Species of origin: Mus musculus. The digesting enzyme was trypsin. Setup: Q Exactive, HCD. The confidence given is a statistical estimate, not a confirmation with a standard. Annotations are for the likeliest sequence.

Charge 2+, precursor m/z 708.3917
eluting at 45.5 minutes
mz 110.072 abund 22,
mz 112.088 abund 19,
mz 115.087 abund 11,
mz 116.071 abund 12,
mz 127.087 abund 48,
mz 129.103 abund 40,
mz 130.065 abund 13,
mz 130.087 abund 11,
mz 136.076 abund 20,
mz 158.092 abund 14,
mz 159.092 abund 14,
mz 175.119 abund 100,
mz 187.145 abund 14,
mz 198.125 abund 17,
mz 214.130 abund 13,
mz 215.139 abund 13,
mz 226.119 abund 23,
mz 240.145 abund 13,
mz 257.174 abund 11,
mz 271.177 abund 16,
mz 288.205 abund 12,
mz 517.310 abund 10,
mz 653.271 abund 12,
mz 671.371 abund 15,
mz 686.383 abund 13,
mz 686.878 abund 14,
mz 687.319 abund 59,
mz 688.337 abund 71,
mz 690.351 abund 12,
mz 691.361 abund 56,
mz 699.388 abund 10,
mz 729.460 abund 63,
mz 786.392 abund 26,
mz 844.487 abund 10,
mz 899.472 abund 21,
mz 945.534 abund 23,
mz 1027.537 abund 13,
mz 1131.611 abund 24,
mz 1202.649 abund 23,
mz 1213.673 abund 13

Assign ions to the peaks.
175.12 = y1 +R, 288.21 = y2 +L, 517.31 = y4 +QT, 729.46 = y6 +VI, 844.49 = y7 +D, 945.53 = y8 +T, 1131.61 = y9 +W, 1202.65 = y10 +A, 214.13 = b1 +[+57.0215]-R, 687.32 = b5, 786.39 = b6 +V, 899.47 = b7 +I, 1027.54 = b8 +Q, 158.09 = y1-NH3, 271.18 = y2-NH3, 257.17 = a2, 699.39 = precursor-H2O(2+), 187.15 = int TL-CO, 215.14 = int TL, 112.09 = R-NH3 immonium, 159.09 = W immonium

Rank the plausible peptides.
{"[+57.0215]-RAWTDVIQTLR": "85%", "something else": "15%"}

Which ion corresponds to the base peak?
m/z 175.119, ion y1, the last residue (R), charge 1+.

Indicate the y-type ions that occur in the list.
y1, y2, y4, y6, y7, y8, y9 and y10.

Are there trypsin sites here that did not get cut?
Yes; the enzyme missed 1, after R1.

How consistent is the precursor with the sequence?
Taking 708.3913 as the calculated m/z, the error equals +0.5 ppm.